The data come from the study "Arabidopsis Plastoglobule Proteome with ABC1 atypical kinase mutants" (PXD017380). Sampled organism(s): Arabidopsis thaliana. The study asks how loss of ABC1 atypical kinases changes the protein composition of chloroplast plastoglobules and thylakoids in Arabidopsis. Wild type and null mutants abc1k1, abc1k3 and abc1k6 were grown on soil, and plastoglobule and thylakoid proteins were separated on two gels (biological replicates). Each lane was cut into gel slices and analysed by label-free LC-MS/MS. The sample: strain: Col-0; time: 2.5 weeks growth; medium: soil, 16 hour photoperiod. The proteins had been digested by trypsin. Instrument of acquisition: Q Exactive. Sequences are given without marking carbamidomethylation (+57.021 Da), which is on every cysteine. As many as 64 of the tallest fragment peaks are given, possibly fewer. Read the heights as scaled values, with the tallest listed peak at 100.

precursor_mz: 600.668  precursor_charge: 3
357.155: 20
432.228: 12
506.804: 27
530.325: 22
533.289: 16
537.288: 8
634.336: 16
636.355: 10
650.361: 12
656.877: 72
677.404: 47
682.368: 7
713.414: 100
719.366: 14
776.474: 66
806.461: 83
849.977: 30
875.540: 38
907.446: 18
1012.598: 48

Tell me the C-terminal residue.
K (lysine).

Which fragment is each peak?
m/z 677.404: y6
m/z 776.474: y7 +V
m/z 875.540: y8 +V
m/z 1012.598: y9 +H
m/z 506.804: y9^2
m/z 656.877: y12^2 +DGK
m/z 713.414: y13^2 +L
m/z 806.461: y14^2 +W
m/z 849.977: y15^2 +S
m/z 357.155: b3-H2O
m/z 907.446: b8-H2O
m/z 719.366: b13-H2O^2
m/z 432.228: internal VFGQ

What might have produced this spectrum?
TSWLDGKHVVFGQVVK [99%]

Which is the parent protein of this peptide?
Peptidyl-prolyl cis-trans isomerase CYP18-4 (CYP18-4, Q42406), residues 126 to 141.

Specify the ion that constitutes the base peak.
m/z 713.414 is assigned as y13^2, that is, the last 13 residues (LDGKHVVFGQVVK), charge 2+.